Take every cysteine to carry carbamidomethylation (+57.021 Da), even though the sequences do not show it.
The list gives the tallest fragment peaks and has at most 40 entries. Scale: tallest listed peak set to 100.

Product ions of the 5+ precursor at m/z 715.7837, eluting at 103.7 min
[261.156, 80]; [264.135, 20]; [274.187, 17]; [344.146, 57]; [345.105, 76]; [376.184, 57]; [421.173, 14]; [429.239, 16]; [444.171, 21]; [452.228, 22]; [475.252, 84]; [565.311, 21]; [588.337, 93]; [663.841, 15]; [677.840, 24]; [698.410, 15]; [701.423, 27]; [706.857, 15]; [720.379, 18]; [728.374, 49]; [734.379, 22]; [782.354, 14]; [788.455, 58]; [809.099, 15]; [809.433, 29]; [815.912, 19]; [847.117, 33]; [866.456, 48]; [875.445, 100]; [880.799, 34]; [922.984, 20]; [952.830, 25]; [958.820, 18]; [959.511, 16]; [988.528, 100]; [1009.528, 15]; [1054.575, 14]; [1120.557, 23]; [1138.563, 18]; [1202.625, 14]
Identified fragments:
m/z 261.156: y2
m/z 376.184: y3
m/z 475.252: y4
m/z 588.337: y5
m/z 701.423: y6
m/z 788.455: y7
m/z 809.433: y14++
m/z 1054.575: y18++
m/z 344.146: b3
m/z 1120.557: b9
m/z 677.840: b11++
m/z 452.228: b11+++
m/z 734.379: b12++
m/z 815.912: b13++
m/z 922.984: b15++
m/z 809.099: b20+++
m/z 847.117: b21+++
m/z 880.799: b22+++
m/z 958.820: b24+++
Peptide call: LDDIYKDKEPHLYTLIVRPDNTFSILVDNK (99%)
Intensity explained: 53% | Protein: Calnexin (A0A8R1WHT7) | Protein positions: 216-245 | Species: Bombyx mori | Precursor neutral mass: 3573.882 Da | Order not fixed by the main ion series: L1-D3, I4-E9, P10-H11, T14-L15, V17-D20, N29-K30

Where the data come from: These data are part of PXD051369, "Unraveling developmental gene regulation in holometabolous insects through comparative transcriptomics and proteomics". The sample analysed here came from Bombyx mori. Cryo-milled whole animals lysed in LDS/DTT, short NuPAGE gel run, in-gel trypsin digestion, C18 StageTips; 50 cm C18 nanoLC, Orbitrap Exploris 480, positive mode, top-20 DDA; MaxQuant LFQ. Recorded for this sample: material: whole animal; time: pupa, day 3 post-pupation; stage: pupa. Proteins were proteolysed with trypsin. Acquisition details: instrument Orbitrap Exploris 480, fragmentation HCD.